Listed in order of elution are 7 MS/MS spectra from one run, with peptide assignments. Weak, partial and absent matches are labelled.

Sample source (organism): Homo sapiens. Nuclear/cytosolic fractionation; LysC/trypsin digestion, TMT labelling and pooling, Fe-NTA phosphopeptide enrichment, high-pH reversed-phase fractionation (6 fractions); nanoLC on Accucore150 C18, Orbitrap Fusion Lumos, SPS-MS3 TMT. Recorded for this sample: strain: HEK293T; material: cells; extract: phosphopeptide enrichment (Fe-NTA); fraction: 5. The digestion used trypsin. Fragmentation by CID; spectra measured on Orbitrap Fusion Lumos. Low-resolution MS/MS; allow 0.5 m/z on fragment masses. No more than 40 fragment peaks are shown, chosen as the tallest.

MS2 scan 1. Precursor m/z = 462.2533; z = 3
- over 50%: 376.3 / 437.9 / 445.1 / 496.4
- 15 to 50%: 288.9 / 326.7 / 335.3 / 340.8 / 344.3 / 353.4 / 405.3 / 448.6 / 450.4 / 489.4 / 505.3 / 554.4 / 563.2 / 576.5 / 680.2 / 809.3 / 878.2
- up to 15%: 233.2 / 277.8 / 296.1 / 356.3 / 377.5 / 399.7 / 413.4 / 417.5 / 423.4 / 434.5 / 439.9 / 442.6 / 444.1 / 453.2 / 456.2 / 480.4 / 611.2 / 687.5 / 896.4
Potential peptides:
1) [TMT6plex]-SS[Phospho]PVESLK[TMT6plex] (prob. 80%)
2) [TMT6plex]-S[Phospho]SPVESLK[TMT6plex] (prob. 20%)
The peaks do not settle the modification site.
Fragment assignments (best match): 376.3 y1, 496.4 b7-H2O^2+, 505.3 b7^2+, 680.2 b4, 576.5 y3, 405.3 b5^2+, 340.8 b4^2+, 448.6 b6^2+, 353.4 y4^2+, 344.3 y4-H2O^2+, 563.2 b3-H2O, 288.9 y3^2+, 489.4 y2, 809.3 b5, 377.5 y1 M+1, 439.9 b6-H2O^2+, 399.7 b6-H3PO4^2+, 896.4 b6, 356.3 b5-H3PO4^2+

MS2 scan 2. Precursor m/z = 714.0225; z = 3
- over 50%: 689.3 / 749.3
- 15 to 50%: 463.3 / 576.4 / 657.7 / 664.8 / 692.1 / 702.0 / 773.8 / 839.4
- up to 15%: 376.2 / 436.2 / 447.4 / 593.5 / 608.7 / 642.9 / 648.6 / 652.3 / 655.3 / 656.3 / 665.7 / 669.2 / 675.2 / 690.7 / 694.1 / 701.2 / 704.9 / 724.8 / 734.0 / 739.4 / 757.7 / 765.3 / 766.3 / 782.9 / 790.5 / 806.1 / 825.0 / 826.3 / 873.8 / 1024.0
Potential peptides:
1) [TMT6plex]-RLSS[Phospho]SESEESYLSK[TMT6plex] (prob. 40%)
2) [TMT6plex]-RLS[Phospho]SSESEESYLSK[TMT6plex] (prob. 30%)
3) [TMT6plex]-RLSSS[Phospho]ESEESYLSK[TMT6plex] (prob. 20%)
4) [TMT6plex]-RLSSSES[Phospho]EESYLSK[TMT6plex] (prob. 5%)
The peaks do not settle the modification site.
Fragment assignments (best match): 463.3 y2, 576.4 y3, 773.8 b11-H2O^2+, 839.4 b12^2+, 657.7 b9^2+, 790.5 b12-H3PO4^2+, 376.2 y1, 739.4 y4, 648.6 b9-H2O^2+, 734.0 b11-H3PO4^2+, 873.8 b13-H2O^2+, 782.9 b11^2+, 652.3 b10-H3PO4^2+, 608.7 b9-H3PO4^2+, 826.3 y5, 694.1 y10^2+, 701.2 b10^2+, 655.3 b4-H3PO4, 436.2 b6-H3PO4^2+

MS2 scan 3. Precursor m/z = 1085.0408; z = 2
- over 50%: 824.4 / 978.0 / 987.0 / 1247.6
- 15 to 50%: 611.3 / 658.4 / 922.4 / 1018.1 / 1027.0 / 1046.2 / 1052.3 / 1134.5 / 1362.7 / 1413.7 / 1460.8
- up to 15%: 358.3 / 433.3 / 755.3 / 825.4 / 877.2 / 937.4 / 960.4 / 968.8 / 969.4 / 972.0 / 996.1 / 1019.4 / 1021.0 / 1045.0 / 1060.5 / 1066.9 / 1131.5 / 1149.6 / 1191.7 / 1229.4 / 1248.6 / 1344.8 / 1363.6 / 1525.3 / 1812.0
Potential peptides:
1) [TMT6plex]-GAPSS[Phospho]PATGVLPS[Phospho]PQGK[TMT6plex] (prob. 80%)
2) [TMT6plex]-GAPS[Phospho]SPATGVLPS[Phospho]PQGK[TMT6plex] (prob. 20%)
The peaks do not settle the modification site.
Fragment assignments (best match): 1247.6 b11, 824.4 y6-H3PO4, 922.4 y6, 611.3 b5-H3PO4, 658.4 y4, 1134.5 b10 or y8, 1460.8 y12, 1362.7 y12-H3PO4, 1413.7 b13-H3PO4, 1229.4 b11-H2O, 937.4 b9-H3PO4 or y7-H3PO4, 960.4 b8-H2O, 1191.7 y9, 1149.6 b11-H3PO4, 877.2 b7, 1248.6 b11 M+1, 1344.8 b12, 1812.0 y15, 433.3 y2

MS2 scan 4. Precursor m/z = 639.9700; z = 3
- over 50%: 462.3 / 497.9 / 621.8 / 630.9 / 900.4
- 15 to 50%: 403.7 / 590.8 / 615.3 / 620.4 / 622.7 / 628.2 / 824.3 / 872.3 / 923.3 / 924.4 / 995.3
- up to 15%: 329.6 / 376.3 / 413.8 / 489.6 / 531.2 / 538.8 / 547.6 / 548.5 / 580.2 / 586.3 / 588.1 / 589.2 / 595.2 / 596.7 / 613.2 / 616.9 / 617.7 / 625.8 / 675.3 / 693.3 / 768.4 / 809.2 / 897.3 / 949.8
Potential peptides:
1) [TMT6plex]-QSFTMVADT[Phospho]PENLR (prob. 99%)
Backbone bonds with an ion: 8 of 13
Fragment assignments: 497.9 b7^2+ or y8^2+, 462.3 b6^2+ or y7^2+, 824.3 b5, 924.4 y7, 995.3 y8, 628.2 y5, 923.3 b6, 872.3 b13^2+, 547.6 y9^2+, 538.8 y9-H2O^2+, 693.3 b4, 413.8 y7-H3PO4^2+, 596.7 b9-H3PO4^2+, 897.3 y8-H3PO4, 809.2 y6, 675.3 b4-H2O, 531.2 y4, 613.2 y10^2+

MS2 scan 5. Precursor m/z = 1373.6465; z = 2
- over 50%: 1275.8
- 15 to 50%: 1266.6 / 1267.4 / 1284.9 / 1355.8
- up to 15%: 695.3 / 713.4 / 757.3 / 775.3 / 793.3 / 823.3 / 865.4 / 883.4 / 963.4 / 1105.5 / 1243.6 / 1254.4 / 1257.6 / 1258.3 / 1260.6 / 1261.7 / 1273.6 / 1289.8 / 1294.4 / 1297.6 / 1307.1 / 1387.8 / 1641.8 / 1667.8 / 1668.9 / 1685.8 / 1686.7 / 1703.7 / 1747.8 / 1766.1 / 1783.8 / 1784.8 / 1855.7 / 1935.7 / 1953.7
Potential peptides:
1) [TMT6plex]-AGMSSNQSISS[Phospho]PVLDAVPRT[Phospho]PSR (prob. 30%)
2) [TMT6plex]-AGMSSNQSISS[Phospho]PVLDAVPRTPS[Phospho]R (prob. 15%)
3) [TMT6plex]-AGMSSNQSIS[Phospho]SPVLDAVPRT[Phospho]PSR (prob. 5%)
4) something unlisted (prob. 50%)
The peaks do not settle the modification site.
Fragment assignments (best match): 1261.7 b11-H3PO4, 1783.8 b15, 865.4 y8-H3PO4, 1953.7 b17, 963.4 y8, 1289.8 y12-H3PO4, 695.3 y6-H3PO4, 793.3 y6, 1685.8 b15-H3PO4, 1668.9 b14, 1105.5 b9, 1784.8 b15 M+1, 1935.7 b17-H2O, 775.3 y6-H2O, 1273.6 y11-NH3, 1686.7 b15-H3PO4 M+1

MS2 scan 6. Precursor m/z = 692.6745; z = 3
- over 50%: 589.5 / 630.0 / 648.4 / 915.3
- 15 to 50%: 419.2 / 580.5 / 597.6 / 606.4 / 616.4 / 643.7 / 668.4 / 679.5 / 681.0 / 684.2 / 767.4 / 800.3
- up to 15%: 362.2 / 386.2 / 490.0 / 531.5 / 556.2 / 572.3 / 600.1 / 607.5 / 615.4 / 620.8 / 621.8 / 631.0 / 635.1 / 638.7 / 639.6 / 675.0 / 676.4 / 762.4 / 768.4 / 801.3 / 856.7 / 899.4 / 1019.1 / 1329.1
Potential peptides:
1) [TMT6plex]-QVVQT[Phospho]PNTVLST[Phospho]PFR (prob. 80%)
2) [TMT6plex]-QVVQT[Phospho]PNTVLS[Phospho]TPFR (prob. 15%)
The peaks do not settle the modification site.
Fragment assignments (best match): 630.0 b9-H2O^2+, 589.5 b8^2+, 580.5 b8-H2O^2+, 800.3 y6, 767.4 b5-H3PO4, 606.4 y10^2+, 419.2 y3, 899.4 y7, 801.3 y6 M+1, 600.1 y4, 490.0 b7-H3PO4^2+, 638.7 b9^2+, 556.2 b3, 768.4 b5-H3PO4 M+1

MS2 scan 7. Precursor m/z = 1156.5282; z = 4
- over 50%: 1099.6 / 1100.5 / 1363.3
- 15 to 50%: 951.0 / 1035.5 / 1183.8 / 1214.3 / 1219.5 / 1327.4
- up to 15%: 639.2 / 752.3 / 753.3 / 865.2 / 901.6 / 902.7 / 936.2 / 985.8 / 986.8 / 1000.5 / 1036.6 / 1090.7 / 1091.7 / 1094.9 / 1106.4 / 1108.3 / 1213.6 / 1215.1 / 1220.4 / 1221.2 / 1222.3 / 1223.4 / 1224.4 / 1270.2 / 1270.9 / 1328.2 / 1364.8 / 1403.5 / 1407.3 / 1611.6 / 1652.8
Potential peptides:
1) [TMT6plex]-K[TMT6plex]EPDAEPAEGEEEEAQPAATDAPNGDLT[Phospho]PEMILSMMDR (prob. 90%)
Backbone bonds with an ion: 11 of 37
Fragment assignments: 1099.6 b16^2+, 1219.5 b19^2+, 1183.8 b18^2+, 1327.4 b21^2+, 1035.5 b15^2+, 1213.6 y22^2+, 639.2 y5, 1222.3 y10, 1652.8 b28-H3PO4^2+, 752.3 y6, 1090.7 b16-H2O^2+, 1403.5 y11, 1611.6 b11, 865.2 y7, 985.8 y17^2+, 753.3 y6 M+1